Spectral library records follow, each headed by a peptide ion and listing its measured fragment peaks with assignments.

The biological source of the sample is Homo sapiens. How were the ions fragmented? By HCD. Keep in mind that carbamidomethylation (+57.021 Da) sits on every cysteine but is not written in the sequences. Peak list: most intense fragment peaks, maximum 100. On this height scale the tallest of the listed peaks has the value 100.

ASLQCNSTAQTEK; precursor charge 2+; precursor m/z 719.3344
101.071 20 imm. Q
104.200 4
105.805 4
129.224 5
131.081 8 a2
131.118 9
142.340 4
156.987 4
159.077 13 b2
166.586 4
173.129 9 SL-28 internal
175.607 4
192.775 4
201.125 8 SL internal
211.786 4
215.994 5
225.125 5
242.149 27 LQ internal
254.150 41 b3-18
272.071 5
272.161 5 b3
273.337 4
276.155 7 y2
289.095 5 QC internal
289.187 17
317.605 5
327.133 10
329.000 4
329.183 9 SLQ internal
345.144 8
350.990 4
374.285 7
377.203 17 y3
382.215 4 b4-18
385.159 5
400.223 14 b4
486.941 4
487.254 4 y4-18
505.264 16 y4
513.626 4
566.247 4
566.746 5
574.755 23 y10-18^2
576.300 17 y5
583.763 14 y10^2
591.581 5
606.976 4
627.225 7
640.305 5 y11^2
657.269 5 b6-17
677.350 15 y6
678.344 5
679.339 14
701.805 6
701.900 4
709.830 8
764.374 31 y7
813.382 5
861.409 8 y8-17
878.423 46 y8
882.522 5
945.764 6
979.434 14
1002.427 5
1021.429 13 y9-17
1038.448 100 y9
1104.249 5
1132.475 8
1149.483 30 y10-17
1166.507 47 y10
1343.017 5
P(correct): 0.99